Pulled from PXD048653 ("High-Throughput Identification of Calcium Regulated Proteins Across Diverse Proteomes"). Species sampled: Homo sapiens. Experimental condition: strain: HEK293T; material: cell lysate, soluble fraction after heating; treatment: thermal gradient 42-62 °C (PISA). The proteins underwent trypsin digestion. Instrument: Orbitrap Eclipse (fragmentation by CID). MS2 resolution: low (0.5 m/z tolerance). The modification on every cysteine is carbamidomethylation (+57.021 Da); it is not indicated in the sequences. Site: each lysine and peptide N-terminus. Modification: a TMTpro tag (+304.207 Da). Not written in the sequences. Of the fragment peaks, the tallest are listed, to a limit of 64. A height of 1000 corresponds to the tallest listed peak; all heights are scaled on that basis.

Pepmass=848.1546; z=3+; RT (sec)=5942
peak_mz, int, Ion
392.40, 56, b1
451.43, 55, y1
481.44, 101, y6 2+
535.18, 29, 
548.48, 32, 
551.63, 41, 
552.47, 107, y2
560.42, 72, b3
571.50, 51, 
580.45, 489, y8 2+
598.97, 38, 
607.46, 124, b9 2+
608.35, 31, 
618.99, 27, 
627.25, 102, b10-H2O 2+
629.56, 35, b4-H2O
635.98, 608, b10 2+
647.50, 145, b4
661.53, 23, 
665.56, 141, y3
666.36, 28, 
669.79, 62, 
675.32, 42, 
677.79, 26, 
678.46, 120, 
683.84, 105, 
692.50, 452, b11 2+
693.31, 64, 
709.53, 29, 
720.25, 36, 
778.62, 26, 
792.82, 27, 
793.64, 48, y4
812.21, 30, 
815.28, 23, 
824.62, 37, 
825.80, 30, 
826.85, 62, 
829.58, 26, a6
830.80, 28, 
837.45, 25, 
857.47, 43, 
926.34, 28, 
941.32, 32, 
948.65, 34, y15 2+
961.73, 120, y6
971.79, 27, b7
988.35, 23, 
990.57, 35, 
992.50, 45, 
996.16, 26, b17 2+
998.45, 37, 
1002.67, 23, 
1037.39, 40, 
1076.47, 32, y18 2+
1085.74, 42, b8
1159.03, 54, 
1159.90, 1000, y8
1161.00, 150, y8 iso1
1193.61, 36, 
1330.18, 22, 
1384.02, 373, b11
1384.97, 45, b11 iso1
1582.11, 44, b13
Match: SPASPLNNQGIPTPAQLTK
Probability: 0.99
Calculated mass: 2541.4412 Da
Intensity explained: 75%
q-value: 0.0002
Source protein: BTB/POZ domain-containing protein KCTD1 (KCTD1, Q719H9)
Taxon: Homo sapiens
Observed mass: 2541.442 Da